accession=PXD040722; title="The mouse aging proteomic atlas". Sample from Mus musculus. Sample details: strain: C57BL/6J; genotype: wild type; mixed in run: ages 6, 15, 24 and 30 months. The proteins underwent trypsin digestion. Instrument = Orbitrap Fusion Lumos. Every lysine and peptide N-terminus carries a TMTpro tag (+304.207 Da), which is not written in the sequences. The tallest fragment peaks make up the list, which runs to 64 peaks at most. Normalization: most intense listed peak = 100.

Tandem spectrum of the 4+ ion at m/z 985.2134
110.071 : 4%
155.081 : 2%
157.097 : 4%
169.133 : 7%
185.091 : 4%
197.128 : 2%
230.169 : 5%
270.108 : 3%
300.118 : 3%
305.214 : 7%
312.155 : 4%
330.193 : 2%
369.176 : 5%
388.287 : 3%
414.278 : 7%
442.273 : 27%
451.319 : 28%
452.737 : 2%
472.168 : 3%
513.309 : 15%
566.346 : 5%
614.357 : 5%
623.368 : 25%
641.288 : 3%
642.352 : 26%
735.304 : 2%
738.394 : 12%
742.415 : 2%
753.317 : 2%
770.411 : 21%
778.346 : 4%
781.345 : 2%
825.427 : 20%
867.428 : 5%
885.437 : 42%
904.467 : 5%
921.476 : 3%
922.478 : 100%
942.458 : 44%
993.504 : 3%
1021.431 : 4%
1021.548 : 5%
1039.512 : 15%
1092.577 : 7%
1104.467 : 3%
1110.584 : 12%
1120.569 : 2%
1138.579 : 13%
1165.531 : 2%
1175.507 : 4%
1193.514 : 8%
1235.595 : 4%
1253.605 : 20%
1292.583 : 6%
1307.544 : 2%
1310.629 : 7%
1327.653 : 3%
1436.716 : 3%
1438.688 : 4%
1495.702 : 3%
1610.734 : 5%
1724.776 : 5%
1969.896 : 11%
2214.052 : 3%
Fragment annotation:
451.32  y1
566.35  y2
623.37  y3
738.39  y4
825.43  y5
922.48  y6
1021.55  y7
1092.58  y8
1436.72  y12
2214.05  y20
442.27  b1
513.31  b2
642.35  b3
770.41  b4
885.44  b5
942.46  b6
1039.51  b7
1138.58  b8
1253.61  b9
1310.63  b10
1438.69  b11
1495.70  b12
1610.73  b13
1724.78  b14
904.47  y6-H2O
452.74  y6-H2O^2
867.43  b5-H2O
1120.57  b8-H2O
1235.60  b9-H2O
414.28  a1
614.36  a3
742.42  a4
1110.58  a8
155.08  internal GP
157.10  internal PS-CO
169.13  internal PV-CO
185.09  internal PS
197.13  internal PV
270.11  internal N[Deamidated]GP
300.12  internal PSD
312.16  internal PVD
369.18  internal N[Deamidated]GPV
472.17  internal PSDGD
110.07  immonium H
305.21  tag ion
Putative peptide: HAEQN[Deamidated]GPVDGQGDNPGSQAAEHGADTAVPSDGDK
Confidence: confident, 99%
Could also be: none
Elemental formula: C149[13C]14H251N45[15N]4O64 | Calculated mass: 3936.8244 Da | Precursor error: +0.0 ppm | Matched intensity: 88% | Bond coverage: 23 of 33 | Residues the ladder does not order: P15-H22, G23-T26